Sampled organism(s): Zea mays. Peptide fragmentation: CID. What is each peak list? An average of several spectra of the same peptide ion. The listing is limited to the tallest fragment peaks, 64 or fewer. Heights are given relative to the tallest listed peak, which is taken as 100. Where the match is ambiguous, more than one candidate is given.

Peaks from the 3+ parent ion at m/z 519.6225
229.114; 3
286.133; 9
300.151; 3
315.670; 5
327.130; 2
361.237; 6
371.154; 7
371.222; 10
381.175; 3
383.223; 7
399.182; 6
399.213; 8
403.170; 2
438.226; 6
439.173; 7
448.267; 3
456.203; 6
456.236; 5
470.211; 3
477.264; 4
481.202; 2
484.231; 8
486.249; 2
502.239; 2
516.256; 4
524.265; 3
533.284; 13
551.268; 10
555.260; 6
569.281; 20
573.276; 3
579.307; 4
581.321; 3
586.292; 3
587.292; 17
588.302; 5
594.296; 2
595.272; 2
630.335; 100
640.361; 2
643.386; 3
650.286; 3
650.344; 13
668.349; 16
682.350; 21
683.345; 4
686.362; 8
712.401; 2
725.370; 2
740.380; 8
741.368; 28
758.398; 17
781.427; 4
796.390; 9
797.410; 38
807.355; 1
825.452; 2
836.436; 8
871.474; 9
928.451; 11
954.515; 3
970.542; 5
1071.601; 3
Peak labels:
m/z 361.237: y3
m/z 533.284: y5
m/z 630.335: y6
m/z 315.670: y6(2+)
m/z 758.398: y7
m/z 871.474: y8
m/z 970.542: y9
m/z 1071.601: y10
m/z 286.133: b3
m/z 399.213: b4
m/z 486.249: b5
m/z 587.292: b6
m/z 686.362: b7
m/z 516.256: y5-17
m/z 740.380: y7-18
m/z 741.368: y7-17
m/z 477.264: y9-17(2+)
m/z 569.281: b6-18
m/z 668.349: b7-18
m/z 781.427: b8-18
m/z 371.222: a4
m/z 229.114: internal DI
m/z 300.151: internal ADI
m/z 371.154: internal PGDT
m/z 484.231: internal PGDTL
m/z 588.302: b6 M+1
Match: VADISTVLQPGDTLK, very high, 99%
Modified residues: none | Formula: C68H117N17O24 | Matched intensity: 60% | Bond coverage: 9 of 14 | Residues the ladder does not order: V1-D3, G11-D12, T13-K15